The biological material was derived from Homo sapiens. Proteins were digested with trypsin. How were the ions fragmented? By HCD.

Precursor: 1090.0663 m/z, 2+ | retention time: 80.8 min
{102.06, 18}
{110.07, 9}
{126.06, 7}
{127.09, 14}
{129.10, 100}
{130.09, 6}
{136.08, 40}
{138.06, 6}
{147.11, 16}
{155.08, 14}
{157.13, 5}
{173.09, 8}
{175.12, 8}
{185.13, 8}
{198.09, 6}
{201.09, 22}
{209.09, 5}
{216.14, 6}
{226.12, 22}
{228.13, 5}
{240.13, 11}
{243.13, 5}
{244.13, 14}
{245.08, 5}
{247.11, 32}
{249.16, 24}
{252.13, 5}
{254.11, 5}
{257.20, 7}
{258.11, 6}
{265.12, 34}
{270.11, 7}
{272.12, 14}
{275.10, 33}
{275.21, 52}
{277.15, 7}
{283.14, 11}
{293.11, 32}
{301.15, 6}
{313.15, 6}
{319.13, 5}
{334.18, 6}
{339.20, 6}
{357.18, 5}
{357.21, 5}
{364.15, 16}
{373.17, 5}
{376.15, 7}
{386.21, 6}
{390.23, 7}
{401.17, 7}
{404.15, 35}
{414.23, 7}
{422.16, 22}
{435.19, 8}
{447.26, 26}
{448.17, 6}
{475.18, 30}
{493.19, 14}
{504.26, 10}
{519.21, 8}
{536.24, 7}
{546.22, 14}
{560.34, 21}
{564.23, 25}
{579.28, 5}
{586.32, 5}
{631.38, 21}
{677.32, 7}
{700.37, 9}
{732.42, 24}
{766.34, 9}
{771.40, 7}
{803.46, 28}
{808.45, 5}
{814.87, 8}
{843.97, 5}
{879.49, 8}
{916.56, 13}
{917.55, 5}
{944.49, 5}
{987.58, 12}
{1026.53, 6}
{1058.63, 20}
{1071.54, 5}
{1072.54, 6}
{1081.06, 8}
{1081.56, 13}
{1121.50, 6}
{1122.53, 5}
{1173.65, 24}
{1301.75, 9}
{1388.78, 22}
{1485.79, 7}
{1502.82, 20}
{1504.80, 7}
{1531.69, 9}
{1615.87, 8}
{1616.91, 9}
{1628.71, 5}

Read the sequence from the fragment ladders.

Neutral mass 2178.118 Da (precursor m/z 1090.0663, 2+).

y ions, from the C-terminus, starting at water plus a proton (19.018):
y1 147.11: +128.09 = K
y2 275.21: +128.10 = K
y3 390.23: +115.02 = D
y4 447.26: +57.03 = G
y5 560.34: +113.08 = L/I
y6 631.38: +71.04 = A
y7 732.42: +101.04 = T
y8 803.46: +71.04 = A
y10 987.58: +184.12 = a gap, perhaps A + L/I
y11 1058.63: +71.05 = A
y12 1173.65: +115.02 = D
y13 1301.75: +128.10 = K
y14 1388.78: +87.03 = S
y15 1502.82: +114.04 = N
From the end of the y ladder to the whole peptide (MH+): 676.31 = a stretch that the mass alone does not identify

Series: b; read from: N-terminus; start: a proton (1.007):
b2 293.11: +292.10 = a gap, perhaps E + Y
b3 422.16: +129.05 = E
b4 493.19: +71.03 = A
b5 564.23: +71.04 = A
b6 677.32: +113.09 = L/I
b? 1121.50: +444.18 = a stretch that the mass alone does not identify

From these steps alone: [292.10]EAALNSKDA[184.12]ATALGDKK. Leu and Ile weigh the same, so both are written L.

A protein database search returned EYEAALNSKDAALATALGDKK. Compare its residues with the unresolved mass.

The gap of 292.10 is EY, calculated 292.106.
The gap of 184.12 is AL, calculated 184.121.
The peptide's calculated mass is 2178.117 Da.

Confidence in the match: 99%
Interpreted peaks:
102.06,a1
129.10,y1-H2O
130.09,y1-NH3
136.08,immonium Y
147.11,y1
155.08,int AT-H2O
157.13,int AL-CO
173.09,int AT
185.13,int AL
201.09,int EA
216.14,int SK
228.13,int LN
244.13,int KD
254.11,int EAA-H2O
257.20,y2-H2O
258.11,int DAA
265.12,a2
272.12,int EAA
275.10,b2-H2O
275.21,y2
293.11,b2
301.15,int GDK
357.18,int ALGD
357.21,int ALAT
364.15,int YEA
386.21,int ALNS
390.23,y3
404.15,b3-H2O
414.23,int LGDK
422.16,b3
435.19,int YEAA
447.26,y4
475.18,b4-H2O
493.19,b4
536.24,a5
546.22,b5-H2O
560.34,y5
564.23,b5
631.38,y6
677.32,b6
732.42,y7
803.46,y8
808.45,y16++
843.97,y17++
879.49,y18++
987.58,y10
1058.63,y11
1081.06,prec-H2O++
1081.56,prec-NH3++
1121.50,b10
1173.65,y12
1301.75,y13
1388.78,y14
1485.79,y15-NH3
1502.82,y15